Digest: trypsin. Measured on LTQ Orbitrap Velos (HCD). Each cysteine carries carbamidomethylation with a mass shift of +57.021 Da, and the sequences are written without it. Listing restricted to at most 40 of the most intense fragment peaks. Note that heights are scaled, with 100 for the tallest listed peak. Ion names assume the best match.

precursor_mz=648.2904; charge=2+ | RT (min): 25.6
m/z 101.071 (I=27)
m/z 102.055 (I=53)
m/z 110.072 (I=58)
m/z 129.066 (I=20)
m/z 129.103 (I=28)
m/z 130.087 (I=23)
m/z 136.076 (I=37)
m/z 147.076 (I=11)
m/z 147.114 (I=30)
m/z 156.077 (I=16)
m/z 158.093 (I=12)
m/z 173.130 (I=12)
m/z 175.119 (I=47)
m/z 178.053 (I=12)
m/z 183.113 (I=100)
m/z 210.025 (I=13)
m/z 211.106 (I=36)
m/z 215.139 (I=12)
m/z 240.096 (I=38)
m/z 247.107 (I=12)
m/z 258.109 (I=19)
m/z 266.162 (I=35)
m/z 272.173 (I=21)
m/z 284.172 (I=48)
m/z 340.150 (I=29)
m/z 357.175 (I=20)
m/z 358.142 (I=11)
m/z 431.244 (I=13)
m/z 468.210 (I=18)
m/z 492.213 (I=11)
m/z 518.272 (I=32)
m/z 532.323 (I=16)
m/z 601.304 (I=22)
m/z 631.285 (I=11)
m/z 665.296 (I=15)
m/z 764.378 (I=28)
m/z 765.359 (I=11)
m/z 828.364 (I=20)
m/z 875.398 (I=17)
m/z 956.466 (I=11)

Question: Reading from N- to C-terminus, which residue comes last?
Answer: Lysine, symbol K.

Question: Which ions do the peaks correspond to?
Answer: 147.11 (y1), 284.17 (y2), 431.24 (y3), 518.27 (y4), 665.30 (y5), 828.36 (y6), 211.11 (b2), 340.15 (b3), 468.21 (b4), 129.10 (y1-H2O), 130.09 (y1-NH3), 266.16 (y2-H2O), 764.38 (y6-CH4SO), 183.11 (a2), 240.10 (int(EQ-H2O)), 258.11 (int(EQ)), 357.18 (int(VEQ)), 101.07 (imm Q), 102.06 (imm E), 110.07 (imm H), 136.08 (imm Y)

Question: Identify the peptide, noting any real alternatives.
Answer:
- [-17.0265]-QVEQYM[+15.9949]SFHK (confident, 99%)

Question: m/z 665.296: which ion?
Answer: For m/z 665.296, the assignment is y5: the last 5 residues (MSFHK), charge 1+.

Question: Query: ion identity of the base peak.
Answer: The ion a2 gives the peak at m/z 183.113; it corresponds to the first 2 residues (QV), charge 1+, minus CO.

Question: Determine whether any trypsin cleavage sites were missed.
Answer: None present.

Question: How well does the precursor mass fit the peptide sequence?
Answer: The deviation from the calculated m/z of 648.2899 is +0.8 ppm.